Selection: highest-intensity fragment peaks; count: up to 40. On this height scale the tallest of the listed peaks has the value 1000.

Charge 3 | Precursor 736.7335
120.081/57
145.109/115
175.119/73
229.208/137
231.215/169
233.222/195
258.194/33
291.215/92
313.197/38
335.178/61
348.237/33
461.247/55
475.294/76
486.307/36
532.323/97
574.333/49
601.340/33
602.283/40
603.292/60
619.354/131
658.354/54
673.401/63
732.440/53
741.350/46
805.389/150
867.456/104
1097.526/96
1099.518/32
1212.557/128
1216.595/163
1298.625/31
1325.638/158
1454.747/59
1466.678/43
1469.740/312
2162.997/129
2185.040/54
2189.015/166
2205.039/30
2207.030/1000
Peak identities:
1216.595,b10
805.389,b6
619.354,y5
145.109,whole tag
532.323,y4
291.215,y1
120.081,immonium F
658.354,b5
732.440,y6
486.307,b3
258.194,b1
1099.518,b9-H2O
Rank 1: [iTRAQ4plex]-LVEN[Deamidated]GM[Oxidation]PTNVFLISGPSK[iTRAQ4plex]
Probability: 0.98
Also possible: none
Mods: an iTRAQ 4-plex tag on the N-terminus, deamidation on N4, oxidation on M6 and an iTRAQ 4-plex tag on K18
Error: +1.6 ppm
Matched intensity: 23%
Backbone bonds with an ion: 9 of 17
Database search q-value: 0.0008
Observed mass: 2207.179 Da
Stretches of unproven order: V2-E3, N4-G5, P7-V10, F11-L12, G15-S17

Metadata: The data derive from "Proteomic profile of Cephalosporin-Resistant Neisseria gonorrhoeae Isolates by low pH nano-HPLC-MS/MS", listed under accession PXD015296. Origin (species): Neisseria gonorrhoeae. Sample conditions: material: cells; medium: GC agar; time: 20 h growth; extract: whole-cell lysate, tryptic peptides; itraq channels: reference strain ATCC 49226 (114) and three cephalosporin-resistant clinical isolates (115, 116, 117). Cleavage enzyme: trypsin. The peptides were measured on Q Exactive.